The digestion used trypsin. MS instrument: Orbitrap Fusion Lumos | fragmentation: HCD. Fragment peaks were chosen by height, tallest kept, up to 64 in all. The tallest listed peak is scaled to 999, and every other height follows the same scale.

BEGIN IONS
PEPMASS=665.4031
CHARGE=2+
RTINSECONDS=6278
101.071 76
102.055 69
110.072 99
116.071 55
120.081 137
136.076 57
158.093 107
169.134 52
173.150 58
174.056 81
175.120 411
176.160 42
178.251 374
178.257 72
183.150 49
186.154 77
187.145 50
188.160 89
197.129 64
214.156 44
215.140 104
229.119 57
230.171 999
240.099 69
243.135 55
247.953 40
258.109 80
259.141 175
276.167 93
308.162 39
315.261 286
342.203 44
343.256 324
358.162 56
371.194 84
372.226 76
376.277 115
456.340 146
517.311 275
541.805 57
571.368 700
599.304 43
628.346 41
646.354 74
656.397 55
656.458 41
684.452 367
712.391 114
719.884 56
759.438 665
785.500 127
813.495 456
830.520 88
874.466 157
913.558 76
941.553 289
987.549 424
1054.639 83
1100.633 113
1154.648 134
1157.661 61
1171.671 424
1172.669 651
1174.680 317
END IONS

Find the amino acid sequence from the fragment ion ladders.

The precursor, m/z 665.4031 with charge state 2+, has neutral mass 1328.792 Da.

y ladder, starting at 19.018 for water plus a proton, read from the C-terminus:
y1 175.120: +156.102 = R
y2 276.167: +101.047 = T
y4 517.311: +241.144 = a mass that would fit L/I + Q
y5 646.354: +129.043 = E
y6 759.438: +113.084 = L/I
y7 874.466: +115.028 = D
y8 987.549: +113.083 = L/I
Gap from the last y ion to MH+: 342.25 = L/I with the terminal +229.16

The b-ion series, read from the N-terminus, with a start of 1.007 (one proton):
b1 343.256: +342.249 = L/I with the terminal +229.16
b2 456.340: +113.084 = L/I
b3 571.368: +115.028 = D
b4 684.452: +113.084 = L/I
b5 813.495: +129.043 = E
b6 941.553: +128.058 = Q
b7 1054.639: +113.086 = L/I
Delta (MH+ - H2O - last b): 257.15 = a mass that would fit R + T

Peptide matched to the spectrum: [+229.1629]-ILDLEQLTR, computed mass 1328.787 Da. The ladders do not distinguish L from I.

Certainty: very high, 99%
Fragment matches:
| m/z | ion |
|---|---|
| 175.12 | y1 |
| 276.17 | y2 |
| 517.31 | y4 |
| 646.35 | y5 |
| 759.44 | y6 |
| 874.47 | y7 |
| 987.55 | y8 |
| 343.26 | b1 |
| 456.34 | b2 |
| 571.37 | b3 |
| 684.45 | b4 |
| 813.50 | b5 |
| 941.55 | b6 |
| 1054.64 | b7 |
| 158.09 | y1-NH3 |
| 259.14 | y2-NH3 |
| 372.23 | y3-NH3 |
| 628.35 | y5-H2O |
| 315.26 | a1 |
| 656.46 | a4 |
| 785.50 | a5 |
| 913.56 | a6 |
| 656.40 | precursor-H2O++ |
| 187.15 | internal LT-CO |
| 197.13 | internal LT-H2O |
| 215.14 | internal LT |
| 229.12 | internal LD |
| 240.10 | internal EQ-H2O |
| 243.14 | internal LE |
| 258.11 | internal EQ |
| 342.20 | internal LDL |
| 358.16 | internal DLE |
| 371.19 | internal LEQ |
| 101.07 | Q immonium |
| 102.06 | E immonium |
| 230.17 | intact tag |